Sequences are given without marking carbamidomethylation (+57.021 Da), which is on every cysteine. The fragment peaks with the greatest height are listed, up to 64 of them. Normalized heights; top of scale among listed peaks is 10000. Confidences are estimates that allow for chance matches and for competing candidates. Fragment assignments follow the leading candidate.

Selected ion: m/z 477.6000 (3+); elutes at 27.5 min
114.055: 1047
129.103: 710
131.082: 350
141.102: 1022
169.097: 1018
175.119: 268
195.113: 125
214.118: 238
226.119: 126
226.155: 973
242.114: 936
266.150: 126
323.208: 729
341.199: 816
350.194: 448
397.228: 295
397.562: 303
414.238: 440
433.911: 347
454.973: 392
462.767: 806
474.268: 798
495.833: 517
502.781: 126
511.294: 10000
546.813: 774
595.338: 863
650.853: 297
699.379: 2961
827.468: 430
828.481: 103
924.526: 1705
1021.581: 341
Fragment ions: 511.294: y9++, 699.379: y6, 924.526: y8, 114.055: b1, 141.102: PA-CO internal, 169.097: PA internal, 226.155: PK internal, 242.114: b2, 595.338: y11++, 462.767: y8++, 474.268: y4, 546.813: y10++, 323.208: PPK internal, 350.194: y6++, 414.238: y7++, 827.468: y7, 1021.581: y9, 397.562: y11+++ 13C, 650.853: y12-NH3++, 397.228: y11+++, 175.119: y1, 214.118: a2, 266.150: PAP internal, 502.781: y9-NH3++, 226.119: QP internal, 195.113: PP internal
Assignment: (ac)-AQPAPPKPQPTTR
Confidence in the match: very high, 99%
Mods: acetylation on the N-terminus; Elemental formula: C63H103N19O19; Theoretical neutral mass: 1429.7678 Da; Share of listed intensity explained: 89%; From protein: Coagulation factor XII (F12, P00748); Protein positions: 318-330; Organism: Homo sapiens; Order not shown by the fragments: P8-Q9, P10-T12

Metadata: The sample is from Homo sapiens. Tandem mass spectra were obtained by HCD.